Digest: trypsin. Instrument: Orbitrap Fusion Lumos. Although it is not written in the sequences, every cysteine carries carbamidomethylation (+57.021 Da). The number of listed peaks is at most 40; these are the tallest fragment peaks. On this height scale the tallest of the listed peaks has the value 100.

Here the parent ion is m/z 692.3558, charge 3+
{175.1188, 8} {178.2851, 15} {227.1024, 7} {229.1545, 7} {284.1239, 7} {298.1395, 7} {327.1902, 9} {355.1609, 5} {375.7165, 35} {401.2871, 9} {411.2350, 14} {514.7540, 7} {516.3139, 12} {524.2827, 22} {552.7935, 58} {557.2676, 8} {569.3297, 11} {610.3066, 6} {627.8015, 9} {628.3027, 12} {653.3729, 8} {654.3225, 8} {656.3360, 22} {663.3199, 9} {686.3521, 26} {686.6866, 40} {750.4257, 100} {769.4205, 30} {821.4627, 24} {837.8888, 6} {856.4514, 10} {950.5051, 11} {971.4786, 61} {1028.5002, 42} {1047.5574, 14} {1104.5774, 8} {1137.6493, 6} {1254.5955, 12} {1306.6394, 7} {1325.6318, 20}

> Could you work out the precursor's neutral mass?
Neutral mass: 2074.046 Da; formula: (m/z − 1.00728) × 3.

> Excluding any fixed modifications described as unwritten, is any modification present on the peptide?
Negative.

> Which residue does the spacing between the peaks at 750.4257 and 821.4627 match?
They sit 71.0370 apart, and that matches alanine (A) (residue mass 71.0371).

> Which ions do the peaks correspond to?
175.1188 [y1 +R], 401.2871 [y3 +IL], 516.3139 [y4 +D], 653.3729 [y5 +H], 327.1902 [y5(2+)], 750.4257 [y6 +P], 375.7165 [y6(2+)], 821.4627 [y7 +A], 411.2350 [y7(2+)], 950.5051 [y8 +E], 1047.5574 [y9 +P], 524.2827 [y9(2+)], 1104.5774 [y10 +G], 552.7935 [y10(2+)], 610.3066 [y11(2+) +D], 1306.6394 [y12 +S], 557.2676 [b5], 656.3360 [b6 +V], 769.4205 [b7 +I], 856.4514 [b8 +S], 971.4786 [b9 +D], 1028.5002 [b10 +G], 514.7540 [b10(2+)], 1254.5955 [b12 +PE], 627.8015 [b12(2+)], 1325.6318 [b13 +A], 663.3199 [b13(2+)], 837.8888 [b16(2+) +PHD], 686.3521 [parent-H2O(3+)], 686.6866 [parent-NH3(3+)], 227.1024 [internal PE], 284.1239 [internal GPE], 298.1395 [internal PEA], 355.1609 [internal GPEA], 628.3027 [b12(2+) isotope]

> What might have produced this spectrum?
VERGDVISDGPEAPHDILR
Certainty: almost certain

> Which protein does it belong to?
DNA-directed RNA polymerase subunit beta' (rpoC, P0A8T8), residues 1204 to 1222.

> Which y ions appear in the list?
y1, y3, y4, y5, y6, y7, y8, y9, y10, y11 and y12.